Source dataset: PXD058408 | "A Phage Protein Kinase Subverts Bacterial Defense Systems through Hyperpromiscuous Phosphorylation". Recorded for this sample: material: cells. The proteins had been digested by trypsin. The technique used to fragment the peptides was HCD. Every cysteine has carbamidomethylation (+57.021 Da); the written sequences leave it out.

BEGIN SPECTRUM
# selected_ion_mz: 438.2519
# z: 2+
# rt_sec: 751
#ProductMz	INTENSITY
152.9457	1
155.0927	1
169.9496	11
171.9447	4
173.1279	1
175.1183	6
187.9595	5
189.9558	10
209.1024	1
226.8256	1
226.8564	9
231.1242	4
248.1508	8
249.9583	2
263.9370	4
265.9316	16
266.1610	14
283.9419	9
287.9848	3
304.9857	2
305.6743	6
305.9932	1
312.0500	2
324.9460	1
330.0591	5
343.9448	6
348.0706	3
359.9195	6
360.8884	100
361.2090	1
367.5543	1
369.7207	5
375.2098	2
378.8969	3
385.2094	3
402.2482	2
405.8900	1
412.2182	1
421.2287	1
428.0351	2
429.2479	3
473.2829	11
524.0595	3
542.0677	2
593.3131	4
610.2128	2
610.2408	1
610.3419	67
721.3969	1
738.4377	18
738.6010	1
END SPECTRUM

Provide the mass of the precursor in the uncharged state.
(m/z − 1.00728) × 2 = 874.489 Da.

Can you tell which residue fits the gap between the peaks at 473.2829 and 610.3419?
The gap equals 137.0590 and corresponds to histidine (H), which has a residue mass of 137.0589.

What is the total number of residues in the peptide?
7 residues long.

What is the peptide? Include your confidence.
{"HKHANLR": "99%"}

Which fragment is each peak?
610.3419	y5
738.4377	y6
266.1610	b2
473.2829	y4
248.1508	b2-H2O
305.6743	y5++
175.1183	y1
369.7207	y6++
593.3131	y5-NH3
429.2479	prec-H2O++
385.2094	b3-H2O
402.2482	y3
361.2090	y6-NH3++